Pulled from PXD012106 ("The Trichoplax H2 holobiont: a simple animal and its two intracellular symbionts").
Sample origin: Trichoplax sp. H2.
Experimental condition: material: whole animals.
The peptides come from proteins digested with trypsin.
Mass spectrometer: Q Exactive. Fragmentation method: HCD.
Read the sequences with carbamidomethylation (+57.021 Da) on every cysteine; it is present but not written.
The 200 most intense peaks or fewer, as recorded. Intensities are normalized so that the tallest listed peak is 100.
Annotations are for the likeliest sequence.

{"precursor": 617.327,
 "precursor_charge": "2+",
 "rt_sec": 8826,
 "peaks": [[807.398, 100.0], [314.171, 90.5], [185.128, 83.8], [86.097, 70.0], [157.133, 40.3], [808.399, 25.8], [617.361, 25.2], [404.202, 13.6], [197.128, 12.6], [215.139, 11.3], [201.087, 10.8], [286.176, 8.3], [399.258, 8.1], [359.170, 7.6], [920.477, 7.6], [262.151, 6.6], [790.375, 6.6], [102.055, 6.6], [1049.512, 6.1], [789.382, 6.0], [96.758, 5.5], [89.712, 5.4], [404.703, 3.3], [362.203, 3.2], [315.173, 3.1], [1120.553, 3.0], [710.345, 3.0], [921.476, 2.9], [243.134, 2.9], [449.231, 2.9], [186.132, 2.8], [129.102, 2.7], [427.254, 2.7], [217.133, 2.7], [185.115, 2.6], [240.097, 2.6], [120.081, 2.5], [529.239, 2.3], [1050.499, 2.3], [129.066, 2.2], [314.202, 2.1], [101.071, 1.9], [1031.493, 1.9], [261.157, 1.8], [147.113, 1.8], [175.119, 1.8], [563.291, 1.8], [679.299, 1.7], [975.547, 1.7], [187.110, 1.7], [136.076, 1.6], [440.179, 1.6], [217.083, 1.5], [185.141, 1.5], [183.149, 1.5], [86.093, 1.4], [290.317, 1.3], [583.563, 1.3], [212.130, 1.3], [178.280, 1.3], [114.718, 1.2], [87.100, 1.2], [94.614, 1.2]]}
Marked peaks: 147.113 (y_1 +K), 261.157 (y_2 +N), 362.203 (y_3 +T), 449.231 (y_4 +S), 710.345 (y_6 +FN), 807.398 (y_7 +P), 404.202 (y_7++), 920.477 (y_8 +I), 1049.512 (y_9 +E), 1120.553 (y_10 +A), 185.128 (b_2 +IA), 314.171 (b_3 +E), 427.254 (b_4 +I), 129.102 (y_1-H2O), 789.382 (y_7-H2O), 790.375 (y_7-NH3), 157.133 (a_2), 286.176 (a_3), 399.258 (a_4), 201.087 (internal-AE), 215.139 (internal-EI-CO), 243.134 (internal-EI), 359.170 (internal-PFN), 86.097 (imm. L/I), 102.055 (imm. E), 120.081 (imm. F), 87.100 (imm. L/I isotope), 186.132 (b_2 isotope), 315.173 (b_3 isotope), 404.703 (y_7++ isotope), 808.399 (y_7 isotope), 921.476 (y_8 isotope)
Top candidate: IAEIPFNSTNK
Confidence in the match: secure
Modifications: none | Chemical formula: C55H88N14O18 | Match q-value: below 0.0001